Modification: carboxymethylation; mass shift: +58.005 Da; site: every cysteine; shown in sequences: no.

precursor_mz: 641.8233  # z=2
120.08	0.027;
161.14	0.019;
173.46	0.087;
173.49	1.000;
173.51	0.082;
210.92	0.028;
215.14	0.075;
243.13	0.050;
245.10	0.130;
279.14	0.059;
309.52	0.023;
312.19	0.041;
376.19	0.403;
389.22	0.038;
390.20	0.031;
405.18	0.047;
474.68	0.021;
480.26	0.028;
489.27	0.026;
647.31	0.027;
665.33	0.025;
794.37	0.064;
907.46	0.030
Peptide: IEFEQFLPM(ox)L
Certainty: 90%
Runners-up: IEFEQFLP(ox)ML [5%]
Modified residues: oxidation on M9
Formula: C61H91N11O17S
Monoisotopic mass: 1281.6315 Da
Intensity explained: 39%
Backbone bonds with an ion: 6 of 9
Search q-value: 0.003
Stretches of unproven order: I1-E2, E4-Q5, M9-L10
Peak annotations (top candidate): 279.14 [y2]; 376.19 [y3]; 489.27 [y4]; 243.13 [b2]; 390.20 [b3]; 647.31 [b5]; 794.37 [b6]; 907.46 [b7]; 312.19 [y3-64]; 215.14 [a2]; 389.22 [int(QFL)]; 405.18 [int(FEQ)]; 120.08 [immonium F]

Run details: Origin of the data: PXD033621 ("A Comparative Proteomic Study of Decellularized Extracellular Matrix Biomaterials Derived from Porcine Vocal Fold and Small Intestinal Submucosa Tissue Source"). The sample is from Sus scrofa. The sample: material: vocal fold; treatment: decellularized. Enzyme: trypsin. For these measurements the instrument was Orbitrap Fusion.